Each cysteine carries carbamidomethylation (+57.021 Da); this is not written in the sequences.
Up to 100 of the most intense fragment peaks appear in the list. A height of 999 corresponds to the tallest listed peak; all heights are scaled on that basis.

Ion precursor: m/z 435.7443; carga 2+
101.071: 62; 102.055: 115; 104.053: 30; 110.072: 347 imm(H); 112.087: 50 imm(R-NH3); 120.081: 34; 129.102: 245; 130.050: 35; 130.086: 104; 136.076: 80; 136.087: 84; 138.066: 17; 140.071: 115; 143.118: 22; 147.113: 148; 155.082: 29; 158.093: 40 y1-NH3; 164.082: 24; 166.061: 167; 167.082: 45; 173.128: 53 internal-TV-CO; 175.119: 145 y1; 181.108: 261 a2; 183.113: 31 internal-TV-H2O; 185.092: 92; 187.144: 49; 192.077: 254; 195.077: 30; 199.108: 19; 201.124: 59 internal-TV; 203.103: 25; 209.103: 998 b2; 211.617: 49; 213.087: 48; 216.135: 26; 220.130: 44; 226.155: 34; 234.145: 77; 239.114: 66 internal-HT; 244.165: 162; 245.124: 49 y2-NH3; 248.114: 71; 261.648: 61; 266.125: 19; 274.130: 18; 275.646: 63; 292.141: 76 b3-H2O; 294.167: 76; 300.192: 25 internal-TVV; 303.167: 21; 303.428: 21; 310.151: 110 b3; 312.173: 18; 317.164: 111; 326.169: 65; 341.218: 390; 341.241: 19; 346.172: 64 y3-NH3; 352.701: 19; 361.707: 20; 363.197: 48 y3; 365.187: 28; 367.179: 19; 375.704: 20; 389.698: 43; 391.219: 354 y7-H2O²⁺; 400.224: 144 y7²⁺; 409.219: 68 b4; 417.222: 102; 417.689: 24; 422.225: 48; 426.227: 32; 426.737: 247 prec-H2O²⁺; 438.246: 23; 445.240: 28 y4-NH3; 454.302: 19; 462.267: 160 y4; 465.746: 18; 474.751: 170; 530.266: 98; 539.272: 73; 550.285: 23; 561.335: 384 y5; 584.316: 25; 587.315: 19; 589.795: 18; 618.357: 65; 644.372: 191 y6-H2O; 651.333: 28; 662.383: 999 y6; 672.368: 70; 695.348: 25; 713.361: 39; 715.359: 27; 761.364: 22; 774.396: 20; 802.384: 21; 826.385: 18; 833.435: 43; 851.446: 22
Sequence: AHTVVTSR, probability 99%
Modified residues: none
Molecular formula: C36H63N13O12
Calculated mass: 869.4719 Da
Precursor error: +2.4 ppm
Intensity explained: 53%
Backbone bonds with an ion: 6 of 7
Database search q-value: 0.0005
Source protein: Inter-alpha-trypsin inhibitor heavy chain H4 (ITIH4, Q14624)
Protein positions: 49-56
Taxon: Homo sapiens
Measured neutral mass: 869.474 Da
Specificity: one end was not made by the enzyme

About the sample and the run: The study's record names Homo sapiens and Mycobacterium tuberculosis H37Rv. Conditions of this sample: material: exhaled breath condensate; extract: total protein, trypsin digest. Proteins were proteolysed with trypsin. Acquisition was done on Q Exactive HF-X.